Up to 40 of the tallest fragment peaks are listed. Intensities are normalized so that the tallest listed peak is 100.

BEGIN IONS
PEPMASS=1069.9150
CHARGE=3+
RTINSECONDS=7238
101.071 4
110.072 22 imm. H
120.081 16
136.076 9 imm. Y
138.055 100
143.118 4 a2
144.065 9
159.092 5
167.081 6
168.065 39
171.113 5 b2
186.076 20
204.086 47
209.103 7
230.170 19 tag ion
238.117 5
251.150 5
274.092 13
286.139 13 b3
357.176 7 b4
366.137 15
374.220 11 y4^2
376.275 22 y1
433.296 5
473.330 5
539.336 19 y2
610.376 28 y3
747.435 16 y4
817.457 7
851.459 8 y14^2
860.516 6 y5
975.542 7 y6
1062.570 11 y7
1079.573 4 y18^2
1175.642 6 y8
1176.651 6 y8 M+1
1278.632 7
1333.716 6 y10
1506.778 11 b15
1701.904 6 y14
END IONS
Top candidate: VADALTTAVAHLDDLPSALSALSDLHAYK[TMT6plex] (confidence 0.90)
Elemental formula: C140[13C]4H232N35[15N]O46; Calculated mass: 3206.7026 Da; Intensity explained: 44%; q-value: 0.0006; From protein: Hemoglobin subunit alpha1 (HBQ1, A0A5B8JID5); Species: Canis lupus; Neutral mass: 3206.723 Da

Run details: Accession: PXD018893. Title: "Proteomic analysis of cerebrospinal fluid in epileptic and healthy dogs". The sample was taken from Canis lupus familiaris. Experimental condition: material: cerebrospinal fluid. enzyme=trypsin. The instrument used was Q Exactive Plus.